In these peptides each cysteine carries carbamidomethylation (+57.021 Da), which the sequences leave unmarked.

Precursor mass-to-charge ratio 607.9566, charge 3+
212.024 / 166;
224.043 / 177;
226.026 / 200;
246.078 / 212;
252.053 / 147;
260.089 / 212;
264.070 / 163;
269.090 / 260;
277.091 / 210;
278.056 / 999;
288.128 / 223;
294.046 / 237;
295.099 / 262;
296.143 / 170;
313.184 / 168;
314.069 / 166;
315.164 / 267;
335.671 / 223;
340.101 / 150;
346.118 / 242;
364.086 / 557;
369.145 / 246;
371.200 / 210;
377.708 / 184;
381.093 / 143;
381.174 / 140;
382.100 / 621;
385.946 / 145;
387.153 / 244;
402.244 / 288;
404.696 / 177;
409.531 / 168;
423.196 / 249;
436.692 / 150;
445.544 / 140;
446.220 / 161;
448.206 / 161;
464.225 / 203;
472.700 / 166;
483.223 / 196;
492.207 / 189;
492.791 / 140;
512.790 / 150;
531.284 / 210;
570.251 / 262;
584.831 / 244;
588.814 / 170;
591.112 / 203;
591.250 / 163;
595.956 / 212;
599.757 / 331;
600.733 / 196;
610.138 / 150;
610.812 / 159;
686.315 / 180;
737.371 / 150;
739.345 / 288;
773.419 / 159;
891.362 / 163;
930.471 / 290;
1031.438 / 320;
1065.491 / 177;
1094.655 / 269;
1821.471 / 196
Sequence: IRNGDNSSSSSWENIR, fairly confident, 90%
PTMs: none
Molecular formula: C73H116N26O29
Theoretical neutral mass: 1820.8402 Da
Precursor error: +4.3 ppm
Explained intensity: 9%
Bonds covered: 5 of 15
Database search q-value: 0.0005
Protein's organism: Saccharomyces cerevisiae
Precursor neutral mass: 1820.848 Da
Matched peaks:
* 402.24 = y3
* 739.35 = b7-H2O
* 335.67 = b6 2+
* 531.28 = y4
* 1065.49 = y9
* 446.22 = y7 2+

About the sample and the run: Taxonomy: Saccharomyces cerevisiae. Sample details: material: mitochondria. Proteolytic enzyme: trypsin. Instrument for these spectra: impact II. Fragment peaks have been charge-reduced to 1+ wherever their charge could be determined.